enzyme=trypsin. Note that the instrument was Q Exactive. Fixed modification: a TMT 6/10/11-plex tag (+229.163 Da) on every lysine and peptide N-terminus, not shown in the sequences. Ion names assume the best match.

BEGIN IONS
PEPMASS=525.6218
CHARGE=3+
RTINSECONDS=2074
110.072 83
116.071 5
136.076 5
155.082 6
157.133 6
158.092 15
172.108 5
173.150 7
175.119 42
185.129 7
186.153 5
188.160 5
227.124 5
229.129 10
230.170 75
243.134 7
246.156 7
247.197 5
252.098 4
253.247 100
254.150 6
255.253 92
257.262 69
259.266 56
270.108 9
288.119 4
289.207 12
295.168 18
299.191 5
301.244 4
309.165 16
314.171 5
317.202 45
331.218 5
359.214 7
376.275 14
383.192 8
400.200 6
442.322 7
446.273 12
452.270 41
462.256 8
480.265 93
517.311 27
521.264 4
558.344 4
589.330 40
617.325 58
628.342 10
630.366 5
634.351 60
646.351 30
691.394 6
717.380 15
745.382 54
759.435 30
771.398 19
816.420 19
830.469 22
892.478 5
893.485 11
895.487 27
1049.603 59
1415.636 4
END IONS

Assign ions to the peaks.
- 110.072: imm. H
- 136.076: imm. Y
- 157.133: internal AL-28
- 158.092: y1-17
- 175.119: y1
- 185.129: internal AL
- 229.129: y2-17
- 230.170: intact tag
- 243.134: internal LE
- 246.156: y2
- 270.108: internal EAS-18
- 288.119: internal EAS
- 289.207: a1
- 309.165: b3^2+
- 314.171: internal ALE
- 317.202: b1
- 400.200: b5-17^2+
- 446.273: y4
- 452.270: a2
- 462.256: b2-18
- 480.265: b2
- 517.311: y5
- 521.264: b7-17^2+
- 589.330: a3
- 617.325: b3
- 628.342: y6-18
- 646.351: y6
- 745.382: b4
- 759.435: y7
- 816.420: b5
- 830.469: y8

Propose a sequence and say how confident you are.
SYHQALEASIAR [99%]

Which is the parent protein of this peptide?
galactinol--sucrose galactosyltransferase (KIW84_052580, A0A9D5AHM3, Pisum sativum), residues 581 to 592; it is shared, with other genes numbering 8.